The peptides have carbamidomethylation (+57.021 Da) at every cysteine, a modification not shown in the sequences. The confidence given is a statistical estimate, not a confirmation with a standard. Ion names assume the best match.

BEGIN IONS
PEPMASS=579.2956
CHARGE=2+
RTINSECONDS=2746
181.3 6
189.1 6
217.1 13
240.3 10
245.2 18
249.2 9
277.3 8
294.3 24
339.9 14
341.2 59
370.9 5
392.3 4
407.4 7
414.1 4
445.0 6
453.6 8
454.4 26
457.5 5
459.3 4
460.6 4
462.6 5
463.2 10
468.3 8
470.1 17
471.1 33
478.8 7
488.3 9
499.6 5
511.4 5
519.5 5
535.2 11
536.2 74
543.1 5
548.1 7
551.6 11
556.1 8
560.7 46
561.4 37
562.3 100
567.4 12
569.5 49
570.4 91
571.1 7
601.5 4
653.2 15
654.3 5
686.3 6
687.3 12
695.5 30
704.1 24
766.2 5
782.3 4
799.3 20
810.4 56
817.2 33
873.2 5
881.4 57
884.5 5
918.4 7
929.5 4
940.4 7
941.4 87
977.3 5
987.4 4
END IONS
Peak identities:
- 240.3: y2
- 341.2: y3
- 454.4: y4
- 567.4: y5
- 695.5: y6
- 810.4: y7
- 941.4: y8
- 471.1: y8++
- 217.1: b2
- 463.2: b4
- 817.2: b7
- 918.4: b8
- 445.0: b4-H2O
- 686.3: b6-H2O
- 687.3: b6-NH3
- 799.3: b7-H2O
- 987.4: b9-H2O
- 189.1: a2
- 570.4: prec-H2O++
Candidate sequences:
* TDMDQIITSK[Label:13C(6)] [confident]
Modified residues: a heavy SILAC label on K10
Monoisotopic mass: 1156.5741 Da
Explained intensity: 44%
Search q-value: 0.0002
Source protein: Protein Niban 2 (Niban2, Q8R1F1)
Position in protein: 307-316
Protein's organism: Mus musculus
Neutral mass: 1156.577 Da
Order taken from the database: T1-D2, S9-K10

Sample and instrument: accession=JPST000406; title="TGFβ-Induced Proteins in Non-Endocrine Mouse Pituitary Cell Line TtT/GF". Species of origin: Mus musculus. Experimental condition: strain: TtT/GF; material: cultured cells; silac mix: vehicle (light) and SB431542 TGFβ receptor I inhibitor (heavy); fraction: fraction 2. The protease here was trypsin. Instrument of acquisition: LTQ Orbitrap. MS2 resolution: low (0.5 m/z tolerance).